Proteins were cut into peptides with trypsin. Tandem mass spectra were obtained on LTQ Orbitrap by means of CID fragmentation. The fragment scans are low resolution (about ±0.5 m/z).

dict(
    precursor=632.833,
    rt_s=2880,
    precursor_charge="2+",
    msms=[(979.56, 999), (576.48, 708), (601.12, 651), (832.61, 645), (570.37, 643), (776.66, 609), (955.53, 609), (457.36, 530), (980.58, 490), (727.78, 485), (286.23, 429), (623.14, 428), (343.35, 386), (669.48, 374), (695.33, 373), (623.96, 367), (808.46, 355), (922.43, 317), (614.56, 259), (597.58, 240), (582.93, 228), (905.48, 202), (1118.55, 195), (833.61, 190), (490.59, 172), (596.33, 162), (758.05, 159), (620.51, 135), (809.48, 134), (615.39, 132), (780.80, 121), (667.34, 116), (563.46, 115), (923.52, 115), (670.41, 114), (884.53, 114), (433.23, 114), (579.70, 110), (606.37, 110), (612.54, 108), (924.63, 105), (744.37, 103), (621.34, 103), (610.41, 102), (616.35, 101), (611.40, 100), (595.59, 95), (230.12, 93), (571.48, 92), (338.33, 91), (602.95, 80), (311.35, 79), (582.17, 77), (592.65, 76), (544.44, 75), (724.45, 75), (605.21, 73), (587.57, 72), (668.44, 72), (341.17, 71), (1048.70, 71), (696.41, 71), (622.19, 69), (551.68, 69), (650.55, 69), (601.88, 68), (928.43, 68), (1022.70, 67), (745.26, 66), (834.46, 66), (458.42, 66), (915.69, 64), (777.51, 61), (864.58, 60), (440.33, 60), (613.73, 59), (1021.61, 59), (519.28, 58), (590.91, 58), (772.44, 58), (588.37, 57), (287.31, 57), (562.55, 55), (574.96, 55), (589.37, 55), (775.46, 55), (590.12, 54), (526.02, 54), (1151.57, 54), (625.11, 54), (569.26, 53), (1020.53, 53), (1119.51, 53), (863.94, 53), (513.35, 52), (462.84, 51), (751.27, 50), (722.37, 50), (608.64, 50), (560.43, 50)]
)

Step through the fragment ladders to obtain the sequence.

For the precursor at m/z 632.833 in charge state 2+, the neutral mass is 1263.651 Da.

Take water plus a proton (19.018) as the start and read the y series from the C-terminus:
y(n) 343.35: +324.33 = residues not identified by this step
y(n) 457.36: +114.01 = N
y(n) 570.37: +113.01 = L/I
y(n) 669.48: +99.11 = V
y(n) 832.61: +163.13 = Y
y(n) 979.56: +146.95 = a gap consistent with F, or M(+15.99)
y(n) 1151.57: +172.01 = D(+57.02)
Whole peptide (MH+) minus the last y ion: 113.09 = L/I

b ions read from the N-terminal end; the starting point is a proton (1.007):
b2 286.23: +285.22 = a gap that may be E + R, or V + W (this step gives no order)
b3 433.23: +147.00 = a gap consistent with F, or M(+15.99)
b4 596.33: +163.10 = Y
b5 695.33: +99.00 = V
b6 808.46: +113.13 = L/I
b7 922.43: +113.97 = N
b9 1118.55: +196.12 = a gap that may be P + V (this step gives no order)
From the end of the b ladder to the whole peptide (MH+, less water): 128.10 = K/Q

Partial sequence: LD[Carbamidomethyl][gap 147.00]YVLN[gap 196.12](K/Q). Mass does not tell L from I, so L stands for either.

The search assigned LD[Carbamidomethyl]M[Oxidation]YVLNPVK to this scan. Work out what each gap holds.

Gap 147.00 -> M[Oxidation] (147.035)
Gap 196.12 -> PV (196.121)
Whole peptide: calculated 1263.653 Da, measured 1263.651.

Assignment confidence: probable
Peak labels: y3 +PVK 343.35, y4 +N 457.36, y5 +L 570.37, y6 +V 669.48, y7 +Y 832.61, y8 +M[Oxidation] 979.56, y8++ 490.59, y9 +D[Carbamidomethyl] 1151.57, y9++ 576.48, b2 +LD[Carbamidomethyl] 286.23, b3 +M[Oxidation] 433.23, b4 +Y 596.33, b5 +V 695.33, b6 +L 808.46, b7 +N 922.43, b9 +PV 1118.55, y4-NH3 440.33, b7-NH3 905.48, a5 667.34, y4 M+1 458.42, y5 M+1 571.48, y6 M+1 670.41, b5 M+1 696.41, b6 M+1 809.48, y7 M+1 833.61, b7 M+1 923.52, y8 M+1 980.58, b9 M+1 1119.51